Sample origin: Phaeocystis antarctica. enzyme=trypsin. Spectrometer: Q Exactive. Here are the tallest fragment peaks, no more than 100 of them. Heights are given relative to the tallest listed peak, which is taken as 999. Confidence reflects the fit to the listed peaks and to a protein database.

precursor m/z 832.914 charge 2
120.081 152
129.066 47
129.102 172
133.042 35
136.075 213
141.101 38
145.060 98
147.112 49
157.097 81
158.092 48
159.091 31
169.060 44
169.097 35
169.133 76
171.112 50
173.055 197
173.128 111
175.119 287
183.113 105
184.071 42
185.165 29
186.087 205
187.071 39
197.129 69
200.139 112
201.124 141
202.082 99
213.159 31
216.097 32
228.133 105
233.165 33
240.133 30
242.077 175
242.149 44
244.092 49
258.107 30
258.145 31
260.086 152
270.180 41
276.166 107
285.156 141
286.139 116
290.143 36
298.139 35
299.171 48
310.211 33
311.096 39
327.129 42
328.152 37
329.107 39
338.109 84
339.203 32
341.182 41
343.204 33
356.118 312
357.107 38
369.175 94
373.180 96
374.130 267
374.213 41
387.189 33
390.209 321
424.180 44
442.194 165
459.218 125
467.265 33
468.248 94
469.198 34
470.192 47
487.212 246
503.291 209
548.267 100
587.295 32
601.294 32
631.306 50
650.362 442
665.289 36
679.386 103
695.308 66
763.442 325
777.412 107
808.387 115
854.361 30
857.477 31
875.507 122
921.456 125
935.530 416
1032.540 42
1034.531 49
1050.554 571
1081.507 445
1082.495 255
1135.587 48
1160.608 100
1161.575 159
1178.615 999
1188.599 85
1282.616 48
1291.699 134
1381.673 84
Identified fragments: {"175.119": "y1", "276.166": "y2", "390.209": "y3", "503.291": "y4", "650.362": "y5", "763.442": "y6", "935.530": "y8", "1050.554": "y9", "1178.615": "y10", "1291.699": "y11", "173.055": "b2", "260.086": "b3", "374.130": "b4", "487.212": "b5", "158.092": "y1-17", "373.180": "y3-17", "1032.540": "y9-18", "1160.608": "y10-18", "242.077": "b3-18", "356.118": "b4-18", "357.107": "b4-17", "470.192": "b5-17", "145.060": "a2", "459.218": "a5", "184.071": "SN-18 internal", "200.139": "NI-28 internal", "202.082": "SN internal", "216.097": "NT internal", "228.133": "NI internal", "242.149": "IQ internal", "244.092": "QD internal", "120.081": "F immonium"}
Assignment: DGSNIQDTALFINTR
Match confidence: 0.99
Formula: C70H113N21O26
Bonds covered: 12 of 14
Measured neutral mass: 1663.813 Da